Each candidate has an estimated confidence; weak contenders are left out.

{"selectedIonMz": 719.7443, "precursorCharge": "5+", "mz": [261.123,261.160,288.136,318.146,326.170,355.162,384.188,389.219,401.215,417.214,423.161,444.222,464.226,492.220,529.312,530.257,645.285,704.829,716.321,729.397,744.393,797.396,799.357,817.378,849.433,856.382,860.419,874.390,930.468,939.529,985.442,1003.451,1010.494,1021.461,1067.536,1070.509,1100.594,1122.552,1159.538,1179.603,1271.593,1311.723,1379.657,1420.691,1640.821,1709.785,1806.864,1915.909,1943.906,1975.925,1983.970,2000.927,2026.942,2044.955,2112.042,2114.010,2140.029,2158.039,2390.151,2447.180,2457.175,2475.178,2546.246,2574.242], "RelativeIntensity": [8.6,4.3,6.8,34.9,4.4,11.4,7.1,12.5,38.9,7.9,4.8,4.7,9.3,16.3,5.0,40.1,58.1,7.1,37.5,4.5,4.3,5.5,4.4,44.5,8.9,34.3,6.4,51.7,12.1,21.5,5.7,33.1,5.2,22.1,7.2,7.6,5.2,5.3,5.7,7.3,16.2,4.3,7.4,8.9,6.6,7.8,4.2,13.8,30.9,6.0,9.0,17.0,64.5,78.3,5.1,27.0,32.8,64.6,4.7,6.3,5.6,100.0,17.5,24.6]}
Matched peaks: internal PY (261.123), internal PYG (318.146), internal PLD (326.170), b3 (355.162), y3-NH3 (384.188), y3 (401.215), internal PYGV (417.214), a4 (464.226), b4 (492.220), y4 (530.257), y5 (645.285), b12^2 (704.829), y6 (716.321), y7-H2O (799.357), b7 (817.378), y8-H2O (856.382), y8 (874.390), b8 (930.468), y9-H2O (1003.451), b9-NH3 (1010.494), y9 (1021.461), b19-H2O^2 (1070.509), y11-H2O (1159.538), b11 (1271.593), b15 (1709.785), a17 (1915.909), b17 (1943.906), b18-H2O (2026.942), b18 (2044.955), b19-H2O (2140.029), b19 (2158.039), a22 (2447.180), b22-H2O (2457.175), b22 (2475.178), a23 (2546.246), b23 (2574.242)
Proposed peptide: PEQHPLDLPEDHPFGPHTLPYGVFGTADEPER
Confidence in the match: high, 99%
Also possible: nothing close
Mods: none
Elemental formula: C163H232N42O51
Precursor mass error: -0.0 ppm
Bond coverage: 17 of 31
Source protein: fumarylacetoacetase (SRIMR7_22005, A0ABY3Z4S6)
Position in protein: 2-33
Measured neutral mass: 3593.685 Da
Residues whose order the peaks leave open: P1-Q3, P5-D7, P9-D11, P13-G15, P16-H17, P20-G22, G25-T26, P30-R32

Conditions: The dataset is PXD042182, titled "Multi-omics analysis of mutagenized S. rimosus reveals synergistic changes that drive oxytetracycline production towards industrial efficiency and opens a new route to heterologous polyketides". Species sampled: Streptomyces rimosus subsp. rimosus. Sample conditions: material: cells. Enzyme: trypsin. Analysis was carried out on Q Exactive HF. Processing: isotope clusters collapsed and converted to charge 1; other peaks left as measured.